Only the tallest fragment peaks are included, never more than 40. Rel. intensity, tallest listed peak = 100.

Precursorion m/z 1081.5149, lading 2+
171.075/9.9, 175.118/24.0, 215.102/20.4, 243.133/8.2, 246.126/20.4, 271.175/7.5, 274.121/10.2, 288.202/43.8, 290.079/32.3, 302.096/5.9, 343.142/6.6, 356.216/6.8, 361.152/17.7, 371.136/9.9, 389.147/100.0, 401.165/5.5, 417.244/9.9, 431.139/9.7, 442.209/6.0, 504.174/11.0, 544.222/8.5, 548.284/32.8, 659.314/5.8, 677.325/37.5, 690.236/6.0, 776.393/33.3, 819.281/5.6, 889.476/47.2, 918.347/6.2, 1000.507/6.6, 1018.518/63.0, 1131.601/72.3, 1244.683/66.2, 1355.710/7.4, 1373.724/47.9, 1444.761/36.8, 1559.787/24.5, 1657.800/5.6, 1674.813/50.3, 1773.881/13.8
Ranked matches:
* (+43.01)-VDMVDDAELLELVEMEIR, very low
Measured neutral mass: 2161.015 Da
Fragment ions: {"y1": 175.118, "y2": 288.202, "y3": 417.244, "y4": 548.284, "y5": 677.325, "y6": 776.393, "y7": 889.476, "y8": 1018.518, "y9": 1131.601, "y10": 1244.683, "y11": 1373.724, "y12": 1444.761, "y13": 1559.787, "y14": 1674.813, "y15": 1773.881, "b3": 389.147, "b8": 918.347, "y2-NH3": 271.175, "y5-H2O": 659.314, "y8-H2O": 1000.507, "y11-H2O": 1355.710, "y14-NH3": 1657.800, "b3-H2O": 371.136, "a3": 361.152, "internal VD": 215.102, "internal EL": 243.133, "internal DDA": 302.096, "internal ELL": 356.216, "internal VDDA": 401.165, "internal DDAE": 431.139}

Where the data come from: The sample originates from Flavobacterium johnsoniae UW101. Protease used: trypsin. Acquisition instrument: Orbitrap Fusion Lumos.